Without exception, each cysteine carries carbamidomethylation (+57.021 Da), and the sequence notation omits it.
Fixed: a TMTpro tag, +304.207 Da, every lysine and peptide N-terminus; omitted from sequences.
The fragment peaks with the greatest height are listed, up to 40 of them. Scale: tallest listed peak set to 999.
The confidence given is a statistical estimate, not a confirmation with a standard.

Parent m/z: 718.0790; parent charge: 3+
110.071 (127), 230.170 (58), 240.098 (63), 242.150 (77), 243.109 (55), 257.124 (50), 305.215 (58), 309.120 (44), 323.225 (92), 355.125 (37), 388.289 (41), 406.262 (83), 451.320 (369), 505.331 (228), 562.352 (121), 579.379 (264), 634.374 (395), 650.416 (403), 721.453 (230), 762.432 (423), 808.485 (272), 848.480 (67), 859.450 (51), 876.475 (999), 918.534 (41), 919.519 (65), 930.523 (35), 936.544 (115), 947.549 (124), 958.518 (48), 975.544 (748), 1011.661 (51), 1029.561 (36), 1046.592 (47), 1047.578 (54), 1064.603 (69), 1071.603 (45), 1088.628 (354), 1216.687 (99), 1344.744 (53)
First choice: TVEQNVLQQSAAQK (0.99)
Modified residues: only the fixed ones; Calculated monoisotopic mass: 2151.2145 Da; Share of listed intensity explained: 91%; Bond coverage: 13 of 13; Organism: Rattus norvegicus; Observed mass: 2151.215 Da; Stretches of unproven order: none
What each peak is: {"y(1) +K": 451.32, "y(2) +Q": 579.38, "y(3) +A": 650.42, "y(4) +A": 721.45, "y(5) +S": 808.49, "y(6) +Q": 936.54, "y(7) +Q": 1064.60, "b(1) +T": 406.26, "b(2) +V": 505.33, "b(3) +E": 634.37, "b(4) +Q": 762.43, "b(5) +N": 876.48, "b(6) +V": 975.54, "b(7) +L": 1088.63, "b(8) +Q": 1216.69, "b(9) +Q": 1344.74, "y(2)-17": 562.35, "y(6)-18": 918.53, "y(6)-17": 919.52, "y(7)-18": 1046.59, "y(7)-17": 1047.58, "b(5)-17": 859.45, "b(6)-17": 958.52, "b(7)-17": 1071.60, "a(5)": 848.48, "a(6)": 947.55, "internal LQ": 242.15, "internal QN": 243.11, "internal QQ": 257.12, "whole tag": 305.22}

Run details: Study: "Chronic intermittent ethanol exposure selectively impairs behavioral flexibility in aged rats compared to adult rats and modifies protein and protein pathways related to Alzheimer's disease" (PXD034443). The sample was sourced from Rattus norvegicus. Experimental condition: material: hippocampus; time: young adult (8 weeks old at start); tmt mix: ethanol gavage and water gavage rats; fraction: 2. Proteolysis: trypsin. Instrument used: Q Exactive HF.